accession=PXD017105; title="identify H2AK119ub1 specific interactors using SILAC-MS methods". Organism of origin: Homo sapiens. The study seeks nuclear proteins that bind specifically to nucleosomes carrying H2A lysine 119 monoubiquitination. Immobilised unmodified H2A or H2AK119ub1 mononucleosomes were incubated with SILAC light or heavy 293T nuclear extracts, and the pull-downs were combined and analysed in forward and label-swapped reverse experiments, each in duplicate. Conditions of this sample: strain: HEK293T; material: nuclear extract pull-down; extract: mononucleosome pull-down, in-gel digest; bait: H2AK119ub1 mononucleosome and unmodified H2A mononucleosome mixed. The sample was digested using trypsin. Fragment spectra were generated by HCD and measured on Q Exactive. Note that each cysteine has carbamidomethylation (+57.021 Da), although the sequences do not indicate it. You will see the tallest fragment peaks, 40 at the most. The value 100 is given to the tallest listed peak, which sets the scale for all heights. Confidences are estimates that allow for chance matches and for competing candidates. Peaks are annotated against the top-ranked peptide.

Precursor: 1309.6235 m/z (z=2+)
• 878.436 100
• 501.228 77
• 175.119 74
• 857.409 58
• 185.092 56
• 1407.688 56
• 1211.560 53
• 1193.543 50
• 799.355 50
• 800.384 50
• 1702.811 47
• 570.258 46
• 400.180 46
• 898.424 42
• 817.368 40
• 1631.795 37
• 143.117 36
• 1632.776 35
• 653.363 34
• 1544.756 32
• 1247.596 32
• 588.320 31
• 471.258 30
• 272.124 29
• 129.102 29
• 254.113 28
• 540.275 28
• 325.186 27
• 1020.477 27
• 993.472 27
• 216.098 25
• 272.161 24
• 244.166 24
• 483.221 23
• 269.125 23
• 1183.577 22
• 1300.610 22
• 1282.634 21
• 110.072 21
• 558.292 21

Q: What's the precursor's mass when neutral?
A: Neutral mass: 2617.232 Da; formula: (m/z − 1.00728) × 2.

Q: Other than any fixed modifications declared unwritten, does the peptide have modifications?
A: Yes; acetylation on the N-terminus.

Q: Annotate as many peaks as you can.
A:
- 175.119: y1 +R
- 878.436: y7
- 993.472: y8 +D
- 1544.756: y13
- 1631.795: y14 +S
- 1702.811: y15 +A
- 185.092: b2 +(+42.01)-AA
- 272.124: b3 +S
- 400.180: b4 +Q
- 501.228: b5 +T
- 817.368: b8 +SQT
- 1211.560: b12
- 1407.688: b14 +VP
- 254.113: b3-H2O
- 483.221: b5-H2O
- 570.258: b6-H2O
- 799.355: b8-H2O
- 898.424: b9-H2O
- 1193.543: b12-H2O
- 1300.610: precursor-H2O 2+
- 216.098: internal SQ
- 272.161: internal TVA
- 110.072: immonium H

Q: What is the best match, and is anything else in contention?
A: (+42.01)-AASQTSQTVASHVPFADLCSTLER (fairly high, 95%)

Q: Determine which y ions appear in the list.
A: y1, y7, y8, y13, y14 and y15.

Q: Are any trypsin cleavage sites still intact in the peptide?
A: No, none.